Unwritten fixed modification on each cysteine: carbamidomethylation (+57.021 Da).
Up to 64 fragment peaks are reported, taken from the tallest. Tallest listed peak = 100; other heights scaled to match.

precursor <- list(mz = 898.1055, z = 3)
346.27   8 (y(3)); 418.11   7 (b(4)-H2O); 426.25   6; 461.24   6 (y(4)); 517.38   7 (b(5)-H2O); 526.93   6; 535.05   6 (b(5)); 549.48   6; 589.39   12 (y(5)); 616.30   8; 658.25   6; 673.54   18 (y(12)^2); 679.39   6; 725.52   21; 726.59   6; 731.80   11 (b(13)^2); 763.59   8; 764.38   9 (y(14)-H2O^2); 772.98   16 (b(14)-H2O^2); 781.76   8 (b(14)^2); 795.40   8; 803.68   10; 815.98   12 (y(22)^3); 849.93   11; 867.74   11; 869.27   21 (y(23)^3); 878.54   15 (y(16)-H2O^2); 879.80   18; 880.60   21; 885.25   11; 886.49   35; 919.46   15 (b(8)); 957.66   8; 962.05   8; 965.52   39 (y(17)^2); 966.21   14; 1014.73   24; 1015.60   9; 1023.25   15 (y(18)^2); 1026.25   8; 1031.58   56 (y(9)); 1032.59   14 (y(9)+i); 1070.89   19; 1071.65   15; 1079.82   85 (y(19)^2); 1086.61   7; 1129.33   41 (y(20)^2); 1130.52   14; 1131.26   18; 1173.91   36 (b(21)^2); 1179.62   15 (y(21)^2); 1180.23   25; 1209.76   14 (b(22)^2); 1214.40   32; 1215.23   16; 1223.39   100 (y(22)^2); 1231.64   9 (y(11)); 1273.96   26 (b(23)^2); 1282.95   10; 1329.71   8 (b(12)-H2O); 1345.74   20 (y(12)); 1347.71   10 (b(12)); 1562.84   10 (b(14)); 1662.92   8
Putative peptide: SCSTVIDRPMTVNTVNNDVKDAQK
Est. probability: 99%
Calculated mass: 2691.2956 Da | Error: -0.4 ppm | Share of listed intensity explained: 61% | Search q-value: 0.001 | Protein: Putative formate dehydrogenase SAV2309 (SAV2309, Q931G2) | Protein's organism: Staphylococcus aureus | Precursor neutral mass: 2691.295 Da | Order taken from the database: P9-V12, N16-V19

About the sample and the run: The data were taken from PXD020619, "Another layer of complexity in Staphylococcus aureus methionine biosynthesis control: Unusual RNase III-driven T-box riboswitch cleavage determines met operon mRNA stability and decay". Taxon: Staphylococcus aureus subsp. aureus str. Newman. Experimental condition: strain: Newman; material: cells; medium: chemically defined medium without methionine; treatment: methionine addition after methionine deprivation; dose: 10 mM methionine. Enzyme used for proteolysis: trypsin. MS2 resolution: low (0.5 m/z tolerance).